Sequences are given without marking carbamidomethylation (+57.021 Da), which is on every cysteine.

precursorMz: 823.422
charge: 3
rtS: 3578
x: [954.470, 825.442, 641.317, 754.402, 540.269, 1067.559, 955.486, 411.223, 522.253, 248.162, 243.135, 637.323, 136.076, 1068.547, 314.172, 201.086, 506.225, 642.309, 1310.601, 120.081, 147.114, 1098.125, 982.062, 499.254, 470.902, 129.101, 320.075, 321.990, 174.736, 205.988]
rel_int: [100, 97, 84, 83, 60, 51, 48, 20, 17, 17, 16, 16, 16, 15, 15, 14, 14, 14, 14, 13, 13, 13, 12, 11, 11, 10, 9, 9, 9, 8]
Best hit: STSTFLSQTTYALIEAITEYTK (very likely, 90%)
Chemical formula: C111H174N24O39 | Bond coverage: 10 of 21 | Precursor neutral mass: 2467.244 Da | Order not shown by the fragments: S1-L6, S7-L13
Annotated peaks:
y8	954.47
y7	825.44
y5	641.32
y6	754.40
y4	540.27
y9	1067.56
y3	411.22
y4-H2O	522.25
y2	248.16
internal IE	243.14
b6	637.32
imm. Y	136.08
internal IEA	314.17
internal EA	201.09
b5-H2O	506.23
imm. F	120.08
y1	147.11
y1-H2O	129.10

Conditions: Source species: Homo sapiens. Fragmentation mode: HCD.